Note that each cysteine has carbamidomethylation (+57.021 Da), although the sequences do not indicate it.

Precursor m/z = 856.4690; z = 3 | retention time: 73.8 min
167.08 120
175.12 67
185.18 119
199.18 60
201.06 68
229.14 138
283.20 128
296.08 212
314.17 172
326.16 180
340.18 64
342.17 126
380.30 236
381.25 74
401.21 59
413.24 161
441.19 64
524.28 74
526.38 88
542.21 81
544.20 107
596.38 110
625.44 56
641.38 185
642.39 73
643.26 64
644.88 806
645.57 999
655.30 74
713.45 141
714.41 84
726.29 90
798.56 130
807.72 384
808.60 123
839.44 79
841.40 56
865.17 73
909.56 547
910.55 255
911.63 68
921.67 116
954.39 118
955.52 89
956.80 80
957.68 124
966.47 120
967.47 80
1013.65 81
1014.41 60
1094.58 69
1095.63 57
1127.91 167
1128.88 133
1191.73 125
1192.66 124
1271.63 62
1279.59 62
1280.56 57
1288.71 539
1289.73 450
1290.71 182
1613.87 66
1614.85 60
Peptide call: PSEPMLALDPIDPPGKPVPLNITR (confidence 0.99)
Calculated monoisotopic mass: 2566.3829 Da
Mass error: +0.9 ppm
Share of listed intensity explained: 59%
Bond coverage: 14 of 23
Protein: Titin (TTN, Q8WZ42)
Protein positions: 22274-22297
Species: Homo sapiens
Measured neutral mass: 2566.385 Da
Interpreted peaks: y12^2 at 644.88 | y8 at 909.56 | y12 at 1288.71 | y12 iso1 at 1289.73 | y15^2 at 807.72 | y8 iso1 at 910.55 | b3-18 at 296.08 | b3 at 314.17 | y21^2 at 1127.91 | y6 at 713.45 | y15-18^2 at 798.56 | y11 at 1191.73 | b2-18 at 167.08 | b2 at 185.18 | b9 at 954.39 | y17^2 at 921.67 | y11^2 at 596.38 | b7 at 726.29 | b9 iso1 at 955.52 | b10^2 at 526.38 | y6 iso1 at 714.41 | y19^2 at 1013.65 | b5 at 542.21 | b8 at 839.44 | b6 at 655.30 | b5-18 at 524.28 | y16^2 at 865.17 | y10 at 1094.58 | y1 at 175.12 | y15 at 1613.87 | b12 at 1279.59 | y15 iso1 at 1614.85 | b12 iso1 at 1280.56 | y10 iso1 at 1095.63

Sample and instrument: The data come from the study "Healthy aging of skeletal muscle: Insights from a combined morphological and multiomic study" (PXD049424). Species sampled: Homo sapiens. Label-free proteomic profiling of healthy human skeletal muscle biopsies from two groups, to describe molecular differences in muscle under physiological conditions. The proteomes of the two groups were compared as part of a combined morphological, transcriptomic and proteomic study. Conditions of this sample: material: skeletal muscle biopsy; clinical group: healthy (no neuromuscular disorder); extract: whole tissue protein lysate, tryptic digest. Cleaved with trypsin. Spectra were recorded on Orbitrap Fusion Lumos using HCD fragmentation. Fragment tolerance: 0.5 m/z.